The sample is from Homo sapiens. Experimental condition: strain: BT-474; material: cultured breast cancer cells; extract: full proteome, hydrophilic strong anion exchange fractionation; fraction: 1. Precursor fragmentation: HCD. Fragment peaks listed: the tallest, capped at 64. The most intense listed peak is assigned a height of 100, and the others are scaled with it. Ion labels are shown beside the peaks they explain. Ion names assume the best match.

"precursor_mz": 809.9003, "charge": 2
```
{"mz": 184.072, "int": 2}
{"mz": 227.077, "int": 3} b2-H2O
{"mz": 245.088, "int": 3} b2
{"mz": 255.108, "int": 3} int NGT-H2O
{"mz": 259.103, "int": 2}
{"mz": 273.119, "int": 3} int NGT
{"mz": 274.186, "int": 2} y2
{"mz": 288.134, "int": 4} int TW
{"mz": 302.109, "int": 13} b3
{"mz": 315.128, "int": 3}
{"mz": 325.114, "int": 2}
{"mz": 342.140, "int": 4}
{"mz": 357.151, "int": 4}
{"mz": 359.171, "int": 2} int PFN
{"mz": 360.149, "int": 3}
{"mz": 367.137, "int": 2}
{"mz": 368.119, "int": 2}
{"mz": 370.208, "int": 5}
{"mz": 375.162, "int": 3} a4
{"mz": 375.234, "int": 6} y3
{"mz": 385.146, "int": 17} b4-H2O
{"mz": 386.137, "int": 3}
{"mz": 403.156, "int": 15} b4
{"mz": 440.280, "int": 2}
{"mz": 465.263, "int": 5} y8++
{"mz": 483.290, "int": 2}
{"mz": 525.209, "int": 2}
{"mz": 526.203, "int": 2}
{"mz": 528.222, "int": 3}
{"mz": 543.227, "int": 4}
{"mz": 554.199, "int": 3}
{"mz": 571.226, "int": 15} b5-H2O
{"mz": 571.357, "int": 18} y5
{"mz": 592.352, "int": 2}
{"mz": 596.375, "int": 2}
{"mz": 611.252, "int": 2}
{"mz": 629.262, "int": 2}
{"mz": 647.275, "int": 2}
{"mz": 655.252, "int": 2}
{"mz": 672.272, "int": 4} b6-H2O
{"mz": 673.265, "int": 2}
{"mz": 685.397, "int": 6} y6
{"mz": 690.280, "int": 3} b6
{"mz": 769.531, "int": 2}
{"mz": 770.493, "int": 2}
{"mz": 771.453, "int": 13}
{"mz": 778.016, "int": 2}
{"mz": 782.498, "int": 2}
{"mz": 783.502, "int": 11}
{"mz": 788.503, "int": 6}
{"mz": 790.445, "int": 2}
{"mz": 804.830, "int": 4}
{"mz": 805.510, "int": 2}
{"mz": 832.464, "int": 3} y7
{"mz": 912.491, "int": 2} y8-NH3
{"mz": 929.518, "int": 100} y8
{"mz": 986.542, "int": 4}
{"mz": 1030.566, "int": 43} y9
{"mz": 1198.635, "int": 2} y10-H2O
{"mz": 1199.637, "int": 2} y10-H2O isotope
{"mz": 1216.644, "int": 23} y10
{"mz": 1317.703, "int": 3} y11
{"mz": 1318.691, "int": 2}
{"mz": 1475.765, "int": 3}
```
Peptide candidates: {"(carb)-SNGTWTPFNPVTVR": 0.99}
Modifications: carbamylation on the N-terminus | Elemental formula: C72H107N21O22 | Monoisotopic mass: 1617.7900 Da | Mass error: -2.4 ppm | Matched intensity: 72% | Backbone bonds with an ion: 10 of 13 | Source protein: Programmed cell death protein 6 (PDCD6, O75340) | Stretches of unproven order: S1-N2, P10-V11, V13-R14